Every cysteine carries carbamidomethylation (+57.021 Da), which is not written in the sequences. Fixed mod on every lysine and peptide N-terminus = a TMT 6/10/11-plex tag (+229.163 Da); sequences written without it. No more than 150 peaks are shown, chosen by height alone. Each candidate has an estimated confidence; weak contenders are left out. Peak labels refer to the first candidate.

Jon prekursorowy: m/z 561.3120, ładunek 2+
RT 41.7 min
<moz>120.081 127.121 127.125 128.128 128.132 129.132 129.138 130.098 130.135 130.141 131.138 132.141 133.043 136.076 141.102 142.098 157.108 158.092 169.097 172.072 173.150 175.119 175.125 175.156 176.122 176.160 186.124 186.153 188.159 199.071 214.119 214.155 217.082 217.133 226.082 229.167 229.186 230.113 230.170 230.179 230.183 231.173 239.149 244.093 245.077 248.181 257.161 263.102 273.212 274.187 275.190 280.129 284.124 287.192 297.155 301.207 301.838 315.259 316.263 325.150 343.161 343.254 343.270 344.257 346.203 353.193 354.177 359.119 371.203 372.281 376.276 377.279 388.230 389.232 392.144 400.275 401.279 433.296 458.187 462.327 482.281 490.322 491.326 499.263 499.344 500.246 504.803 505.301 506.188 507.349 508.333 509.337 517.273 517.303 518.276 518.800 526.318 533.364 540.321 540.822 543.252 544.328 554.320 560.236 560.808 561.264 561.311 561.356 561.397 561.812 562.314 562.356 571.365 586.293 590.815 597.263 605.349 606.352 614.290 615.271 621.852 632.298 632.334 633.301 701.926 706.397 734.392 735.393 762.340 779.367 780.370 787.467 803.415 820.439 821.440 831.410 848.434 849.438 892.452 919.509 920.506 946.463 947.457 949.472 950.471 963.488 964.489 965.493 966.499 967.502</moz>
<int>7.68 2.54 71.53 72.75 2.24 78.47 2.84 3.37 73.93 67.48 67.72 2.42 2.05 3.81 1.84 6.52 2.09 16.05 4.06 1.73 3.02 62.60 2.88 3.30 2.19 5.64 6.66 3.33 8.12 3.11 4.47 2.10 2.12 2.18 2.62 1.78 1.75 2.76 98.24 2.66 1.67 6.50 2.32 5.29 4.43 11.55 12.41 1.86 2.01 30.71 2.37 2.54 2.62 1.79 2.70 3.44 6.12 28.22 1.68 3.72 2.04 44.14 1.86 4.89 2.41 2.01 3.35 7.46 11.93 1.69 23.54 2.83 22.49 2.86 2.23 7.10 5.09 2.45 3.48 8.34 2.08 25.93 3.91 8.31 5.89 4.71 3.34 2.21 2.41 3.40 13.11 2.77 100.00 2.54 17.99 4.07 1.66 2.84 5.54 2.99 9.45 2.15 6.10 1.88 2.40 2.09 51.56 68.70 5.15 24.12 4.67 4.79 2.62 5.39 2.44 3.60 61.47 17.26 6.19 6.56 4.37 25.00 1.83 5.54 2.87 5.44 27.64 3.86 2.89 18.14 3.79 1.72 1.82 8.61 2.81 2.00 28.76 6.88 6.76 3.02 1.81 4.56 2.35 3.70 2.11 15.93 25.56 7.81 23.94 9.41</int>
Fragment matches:
120.081 → F immonium
127.121 → reporter
127.125 → reporter
128.128 → reporter
128.132 → reporter
129.132 → reporter
129.138 → reporter
130.135 → reporter
130.141 → reporter
131.138 → reporter
132.141 → reporter 13C
157.108 → y_1-H2O
158.092 → y_1-NH3
175.119 → y_1
176.122 → y_1 13C
186.124 → internal NV-CO
214.119 → internal NV
217.082 → internal N[Deamidated]E-CO
226.082 → internal EN-H2O
230.170 → intact tag
231.173 → intact tag 13C
244.093 → internal EN
245.077 → internal N[Deamidated]E
257.161 → y_2-NH3
263.102 → internal FN[Deamidated]
274.187 → y_2
275.190 → y_2 13C
315.259 → a_1
316.263 → a_1 13C
325.150 → internal ENV-H2O
343.161 → internal ENV
343.254 → b_1
344.257 → b_1 13C
359.119 → internal N[Deamidated]EN
371.203 → y_3-NH3
388.230 → y_3
389.232 → y_3 13C
392.144 → internal FN[Deamidated]E
458.187 → internal N[Deamidated]ENV
462.327 → a_2
490.322 → b_2
491.326 → b_2 13C
499.263 → y_4-H2O
500.246 → y_4-NH3
506.188 → internal FN[Deamidated]EN
517.273 → y_4
518.276 → y_4 13C
561.311 → precursor(2+)
561.812 → precursor(2+) 13C
562.314 → precursor(2+) 13C2
605.349 → b_3
606.352 → b_3 13C
614.290 → y_5-H2O
615.271 → y_5-NH3
632.298 → y_5
633.301 → y_5 13C
706.397 → a_4
734.392 → b_4
735.393 → b_4 13C
762.340 → y_6-NH3
779.367 → y_6
780.370 → y_6 13C
820.439 → a_5
821.440 → a_5 13C
831.410 → b_5-NH3
848.434 → b_5
849.438 → b_5 13C
Ranked matches:
#1 LFN[Deamidated]ENVR	99%
PTMs: deamidation on N3 | Monoisotopic mass: 1120.6080 Da | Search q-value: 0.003 | Protein match: Paramyosin (A0A286QYA2) | Protein positions: 681-687 | Order taken from the database: none

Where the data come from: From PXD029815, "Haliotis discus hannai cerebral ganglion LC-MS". Source species: Haliotis discus hannai. Conditions of this sample: run type: fraction series; material: cerebral ganglion; time of day: 00:00 (group D) and 12:00 (group L) mixed in TMT set. The proteins were cleaved with trypsin. Measured on LTQ FT (HCD).